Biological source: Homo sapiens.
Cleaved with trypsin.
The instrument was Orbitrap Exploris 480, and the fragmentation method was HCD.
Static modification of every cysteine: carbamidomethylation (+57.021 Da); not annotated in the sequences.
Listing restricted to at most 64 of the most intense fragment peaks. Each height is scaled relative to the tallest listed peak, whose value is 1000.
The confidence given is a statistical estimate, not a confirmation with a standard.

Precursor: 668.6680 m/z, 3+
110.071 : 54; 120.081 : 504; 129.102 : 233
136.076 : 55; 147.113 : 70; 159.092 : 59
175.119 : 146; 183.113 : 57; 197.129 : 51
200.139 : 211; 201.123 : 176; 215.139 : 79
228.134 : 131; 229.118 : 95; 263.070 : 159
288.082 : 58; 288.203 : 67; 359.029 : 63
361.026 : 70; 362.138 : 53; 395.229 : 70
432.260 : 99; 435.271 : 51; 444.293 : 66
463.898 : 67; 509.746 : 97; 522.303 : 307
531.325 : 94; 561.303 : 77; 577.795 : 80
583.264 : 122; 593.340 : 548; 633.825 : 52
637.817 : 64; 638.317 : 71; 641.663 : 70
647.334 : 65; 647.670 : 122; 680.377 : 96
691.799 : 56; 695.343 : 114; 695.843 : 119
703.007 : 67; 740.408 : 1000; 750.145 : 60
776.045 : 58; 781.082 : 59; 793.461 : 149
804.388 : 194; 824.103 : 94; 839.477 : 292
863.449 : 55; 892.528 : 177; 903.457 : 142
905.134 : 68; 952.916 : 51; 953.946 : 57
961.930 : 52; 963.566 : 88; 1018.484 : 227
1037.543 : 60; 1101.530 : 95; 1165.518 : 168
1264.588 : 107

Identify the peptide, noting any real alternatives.
KFGVEQDVDM(ox)VFASFIR
Probability: 0.99
Close rivals: none in contention

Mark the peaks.
740.408 y6, 593.340 y5, 120.081 imm. F, 522.303 y4, 839.477 y7, 1018.484 b9, 804.388 b7, 201.123 internal-VE-CO, 1165.518 b10, 263.070 internal-DM(ox), 175.119 y1, 903.457 b8, 647.670 prec-CH4SO 3+ iso1, 583.264 b10 2+, 1264.588 b11, 432.260 b4, 509.746 b9 2+, 1101.530 y9, 229.118 internal-VE, 561.303 b5, 288.203 y2, 647.334 prec-CH4SO 3+, 1037.543 y9-CH4SO, 362.138 internal-VDM(ox), 435.271 y3

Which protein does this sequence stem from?
Pyruvate kinase PKM (PKM, P14618), residues 230 to 246.